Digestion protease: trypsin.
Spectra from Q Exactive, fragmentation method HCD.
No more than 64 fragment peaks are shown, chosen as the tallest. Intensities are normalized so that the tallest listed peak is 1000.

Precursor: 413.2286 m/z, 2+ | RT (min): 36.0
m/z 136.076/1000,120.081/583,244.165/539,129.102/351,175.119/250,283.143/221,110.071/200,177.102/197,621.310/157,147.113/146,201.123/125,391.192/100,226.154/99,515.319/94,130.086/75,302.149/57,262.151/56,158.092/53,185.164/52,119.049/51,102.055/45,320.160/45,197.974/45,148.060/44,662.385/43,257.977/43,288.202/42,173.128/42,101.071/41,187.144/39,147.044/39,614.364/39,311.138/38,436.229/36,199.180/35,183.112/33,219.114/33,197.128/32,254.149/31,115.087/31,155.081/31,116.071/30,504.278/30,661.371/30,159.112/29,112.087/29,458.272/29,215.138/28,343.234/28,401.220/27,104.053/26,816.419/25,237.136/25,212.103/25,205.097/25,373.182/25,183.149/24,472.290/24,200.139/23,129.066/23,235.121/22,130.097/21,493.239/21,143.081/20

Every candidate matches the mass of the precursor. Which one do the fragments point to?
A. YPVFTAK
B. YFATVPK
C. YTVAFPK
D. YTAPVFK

Answer: B (YFATVPK). The number of matched b and y ions is 2 for A, 6 for B, 3 for C and 2 for D.

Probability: 0.98
Ions assigned:
ion	m/z
F immonium	120.081
y1-H2O	129.102
y1-NH3	130.086
Y immonium	136.076
y1	147.113
TV-CO internal	173.128
TV-H2O internal	183.112
VP internal	197.128
TV internal	201.123
FA internal	219.114
y2-H2O	226.154
y2	244.165
a2	283.143
FAT-H2O internal	302.149
b2	311.138
FAT internal	320.160
y3	343.234
y5	515.319
y6	662.385